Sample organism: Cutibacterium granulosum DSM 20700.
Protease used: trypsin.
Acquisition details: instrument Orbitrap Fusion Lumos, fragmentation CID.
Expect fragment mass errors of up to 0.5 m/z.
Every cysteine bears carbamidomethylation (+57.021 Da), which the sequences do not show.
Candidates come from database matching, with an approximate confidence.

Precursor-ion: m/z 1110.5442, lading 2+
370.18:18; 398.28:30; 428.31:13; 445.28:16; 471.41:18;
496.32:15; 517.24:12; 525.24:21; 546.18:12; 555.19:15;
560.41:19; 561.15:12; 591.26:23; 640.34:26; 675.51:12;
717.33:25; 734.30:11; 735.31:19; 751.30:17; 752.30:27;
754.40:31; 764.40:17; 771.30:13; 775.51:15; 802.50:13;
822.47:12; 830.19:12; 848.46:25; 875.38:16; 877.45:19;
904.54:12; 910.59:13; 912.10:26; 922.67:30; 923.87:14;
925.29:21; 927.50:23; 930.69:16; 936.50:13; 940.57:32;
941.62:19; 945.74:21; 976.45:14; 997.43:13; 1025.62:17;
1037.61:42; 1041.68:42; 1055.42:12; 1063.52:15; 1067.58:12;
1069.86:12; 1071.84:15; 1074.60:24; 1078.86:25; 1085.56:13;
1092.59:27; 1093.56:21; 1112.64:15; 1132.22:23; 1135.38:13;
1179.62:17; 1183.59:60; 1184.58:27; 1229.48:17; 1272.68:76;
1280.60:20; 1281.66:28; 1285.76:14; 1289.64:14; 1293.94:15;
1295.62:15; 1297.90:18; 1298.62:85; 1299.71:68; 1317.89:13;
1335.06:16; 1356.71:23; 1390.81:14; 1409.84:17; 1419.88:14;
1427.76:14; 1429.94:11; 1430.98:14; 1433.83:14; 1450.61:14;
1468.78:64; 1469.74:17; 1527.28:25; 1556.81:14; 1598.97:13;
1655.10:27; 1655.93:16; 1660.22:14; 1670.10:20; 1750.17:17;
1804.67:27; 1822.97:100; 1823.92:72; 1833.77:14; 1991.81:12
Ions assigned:
| m/z | ion |
|---|---|
| 591.26 | y5+ |
| 754.40 | y6+ |
| 940.57 | y8+ |
| 1041.68 | y9+ |
| 1112.64 | y10+ |
| 1183.59 | y11+ |
| 1298.62 | y12+ |
| 1468.78 | y14+ |
| 1822.97 | y18+ |
| 912.10 | y18++ |
| 1025.62 | y20++ |
| 398.28 | b4+ |
| 752.30 | b8+ |
| 922.67 | b10+ |
| 1037.61 | b11+ |
| 1179.62 | b13+ |
| 1281.66 | y12-NH3+ |
| 904.54 | b10-H2O+ |
| 735.31 | b8-NH3+ or y14++ |
| 1280.60 | b14+ or y12-H2O+ |
| 941.62 | y8+ iso1 |
| 1184.58 | y11+ iso1 |
| 1299.71 | y12+ iso1 |
| 1469.74 | y14+ iso1 |
| 1823.92 | y18+ iso1 |
Suggested sequence: VANLPAGEGLN(deam)AATGEYVDMVK (very high, 99%)
Molecular formula: C96H154N24O34S; Calculated mass: 2219.0780 Da; Precursor mass error: -1.9 ppm; Taxon: Cutibacterium granulosum; Residues the ladder does not order: V1-A2, N3-L4, P5-E8, G9-L10, G15-E16, V18-K22